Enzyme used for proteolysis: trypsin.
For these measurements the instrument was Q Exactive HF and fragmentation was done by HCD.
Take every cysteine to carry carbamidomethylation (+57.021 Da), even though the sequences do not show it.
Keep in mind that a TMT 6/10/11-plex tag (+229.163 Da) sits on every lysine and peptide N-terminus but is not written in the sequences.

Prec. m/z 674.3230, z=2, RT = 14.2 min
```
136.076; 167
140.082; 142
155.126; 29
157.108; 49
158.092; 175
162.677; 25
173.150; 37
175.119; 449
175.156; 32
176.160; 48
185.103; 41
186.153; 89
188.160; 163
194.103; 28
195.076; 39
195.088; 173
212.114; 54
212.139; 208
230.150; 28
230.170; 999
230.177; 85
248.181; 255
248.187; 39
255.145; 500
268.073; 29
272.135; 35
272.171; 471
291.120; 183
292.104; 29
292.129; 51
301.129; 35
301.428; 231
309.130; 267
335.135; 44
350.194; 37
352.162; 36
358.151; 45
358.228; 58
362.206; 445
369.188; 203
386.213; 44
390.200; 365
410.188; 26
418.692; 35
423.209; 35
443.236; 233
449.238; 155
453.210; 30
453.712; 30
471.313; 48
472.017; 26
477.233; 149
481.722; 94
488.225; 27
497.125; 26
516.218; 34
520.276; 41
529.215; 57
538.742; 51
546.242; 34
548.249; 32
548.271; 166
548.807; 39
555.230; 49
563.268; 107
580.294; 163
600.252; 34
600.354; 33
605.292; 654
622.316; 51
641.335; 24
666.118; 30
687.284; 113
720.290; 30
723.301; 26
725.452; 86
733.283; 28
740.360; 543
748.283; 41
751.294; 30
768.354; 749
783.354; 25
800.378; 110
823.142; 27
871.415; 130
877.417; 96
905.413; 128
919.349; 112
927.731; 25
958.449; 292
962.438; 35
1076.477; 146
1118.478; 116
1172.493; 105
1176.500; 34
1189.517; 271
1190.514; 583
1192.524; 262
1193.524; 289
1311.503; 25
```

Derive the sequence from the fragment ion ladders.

The 2+ precursor at m/z 674.3230 corresponds to a neutral mass of 1346.631 Da.

y ions, from the C-terminus, starting at water plus a proton (19.018):
y1 175.119: +156.101 = R
y2 272.171: +97.052 = P
y3 386.213: +114.042 = N
y4 443.236: +57.023 = G
y5 580.294: +137.058 = H
y7 800.378: +220.084 = a gap that could be G + Y
y8 871.415: +71.037 = A
y9 958.449: +87.034 = S
Last y ion to MH+: 389.19 = C(+57.02) with the terminal +229.16

Reading from the N-terminal end, the b series starts at a proton (1.007):
b1 390.200: +389.193 = C(+57.02) with the terminal +229.16
b2 477.233: +87.033 = S
b3 548.271: +71.038 = A
b4 605.292: +57.021 = G
b5 768.354: +163.062 = Y
b6 905.413: +137.059 = H
b7 962.438: +57.025 = G
b8 1076.477: +114.039 = N
Final b -> MH+ less water: 253.15 = a gap that could be P + R

The peptide CSAGYHGNPR is the match, with a theoretical mass of 1346.635 Da.

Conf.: 99%
Peaks accounted for: 230.170 -> tag ion, 768.354 -> b5, 605.292 -> b4, 740.360 -> a5, 255.145 -> y2-NH3, 272.171 -> y2, 175.119 -> y1, 362.206 -> a1, 390.200 -> b1, 958.449 -> y9, 309.130 -> internal HGN, 443.236 -> y4, 369.188 -> y3-NH3, 158.092 -> y1-NH3, 195.088 -> internal HG, 136.076 -> imm(Y), 548.271 -> b3, 580.294 -> y5, 449.238 -> a2, 477.233 -> b2, 1076.477 -> b8, 871.415 -> y8, 905.413 -> b6, 800.378 -> y7, 563.268 -> y5-NH3, 877.417 -> a6, 481.722 -> b7++, 538.742 -> b8++, 292.129 -> internal AGY, 157.108 -> y1-H2O, 358.151 -> internal GYH, 386.213 -> y3, 520.276 -> a3, 301.129 -> internal YH, 962.438 -> b7, 453.712 -> b6++ iso1, 453.210 -> b6++, 783.354 -> y7-NH3